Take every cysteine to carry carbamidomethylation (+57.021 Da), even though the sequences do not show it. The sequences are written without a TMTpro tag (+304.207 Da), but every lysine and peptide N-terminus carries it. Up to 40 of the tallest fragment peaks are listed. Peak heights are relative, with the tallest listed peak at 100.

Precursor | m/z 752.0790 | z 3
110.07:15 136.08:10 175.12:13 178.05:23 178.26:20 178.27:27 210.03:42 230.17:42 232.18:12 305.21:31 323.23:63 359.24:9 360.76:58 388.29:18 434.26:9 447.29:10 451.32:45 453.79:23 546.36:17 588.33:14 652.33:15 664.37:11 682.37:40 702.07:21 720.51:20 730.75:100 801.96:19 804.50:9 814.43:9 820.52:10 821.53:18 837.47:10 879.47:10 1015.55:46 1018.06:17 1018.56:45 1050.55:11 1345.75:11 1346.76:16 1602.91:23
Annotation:
tag ion	305.21
y3++	360.76
y1	451.32
y5++	453.79
b3-CH4SO	588.33
b3	652.33
y3	720.51
parent-CH4SO+++	730.75
y11++	801.96
b5-CH4SO	814.43
y12++	837.47
y11	1602.91
Likeliest peptide: M[Oxidation]EAPEIELDADLRK (0.90)
Monoisotopic mass: 2253.2172 Da | Precursor mass error: -0.9 ppm | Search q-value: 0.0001 | Protein's organism: Mus musculus

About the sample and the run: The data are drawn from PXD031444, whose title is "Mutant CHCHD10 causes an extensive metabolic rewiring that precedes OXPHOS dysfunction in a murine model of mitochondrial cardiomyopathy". Sample organism: Mus musculus. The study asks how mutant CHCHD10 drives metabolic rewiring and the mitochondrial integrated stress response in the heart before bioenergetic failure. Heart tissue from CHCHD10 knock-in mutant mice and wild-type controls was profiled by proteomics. Sample details: material: heart. Proteolysis: trypsin. Note that the data were acquired on Orbitrap Fusion Lumos with HCD fragmentation.